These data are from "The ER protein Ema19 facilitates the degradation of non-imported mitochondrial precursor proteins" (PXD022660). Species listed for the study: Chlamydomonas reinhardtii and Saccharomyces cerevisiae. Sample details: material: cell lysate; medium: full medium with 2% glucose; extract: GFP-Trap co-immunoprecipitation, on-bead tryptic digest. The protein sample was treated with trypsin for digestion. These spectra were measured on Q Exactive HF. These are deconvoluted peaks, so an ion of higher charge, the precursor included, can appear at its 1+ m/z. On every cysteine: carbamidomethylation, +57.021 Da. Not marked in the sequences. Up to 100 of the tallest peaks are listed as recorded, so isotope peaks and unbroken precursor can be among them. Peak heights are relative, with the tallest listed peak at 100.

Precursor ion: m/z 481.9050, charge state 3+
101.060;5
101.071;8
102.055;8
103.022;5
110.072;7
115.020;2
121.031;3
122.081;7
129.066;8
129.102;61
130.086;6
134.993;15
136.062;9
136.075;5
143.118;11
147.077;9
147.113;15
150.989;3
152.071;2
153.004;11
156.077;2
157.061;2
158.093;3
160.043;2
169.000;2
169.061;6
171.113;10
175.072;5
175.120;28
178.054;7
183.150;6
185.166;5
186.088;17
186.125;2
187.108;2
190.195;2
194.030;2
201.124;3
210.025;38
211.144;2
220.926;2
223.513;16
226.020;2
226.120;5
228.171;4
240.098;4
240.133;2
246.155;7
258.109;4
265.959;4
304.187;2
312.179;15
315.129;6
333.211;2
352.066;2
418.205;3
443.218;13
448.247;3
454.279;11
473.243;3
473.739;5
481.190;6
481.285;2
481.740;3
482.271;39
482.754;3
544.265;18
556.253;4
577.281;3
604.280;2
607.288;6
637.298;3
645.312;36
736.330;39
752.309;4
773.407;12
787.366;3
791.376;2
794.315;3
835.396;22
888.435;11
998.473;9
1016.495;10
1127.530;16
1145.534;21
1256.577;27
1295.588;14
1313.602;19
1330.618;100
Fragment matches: 1330.618 y11, 645.312 y5, 175.120 y1, 1256.577 y10-NH3, 1145.534 y9, 544.265 y4, 186.088 internal GQ, 1127.530 y9-H2O, 312.179 y2, 443.218 y3, 773.407 y6, 143.118 a2, 888.435 y7, 171.113 b2, 1016.495 y8, 998.473 y8-H2O, 101.071 imm. Q, 102.055 imm. E, 110.072 imm. H, 315.129 internal GQE, 240.098 internal QE-H2O, 258.109 internal QE, 158.093 y1-NH3, 637.298 y10++
Proposed peptides:
#1 IGQEQDKTTMHR	0.99
Intensity explained: 44%; Cleavages seen: 11 of 11; Protein: Malate dehydrogenase, peroxisomal (MDH3, P32419); Residues: 168-179; Measured neutral mass: 1442.693 Da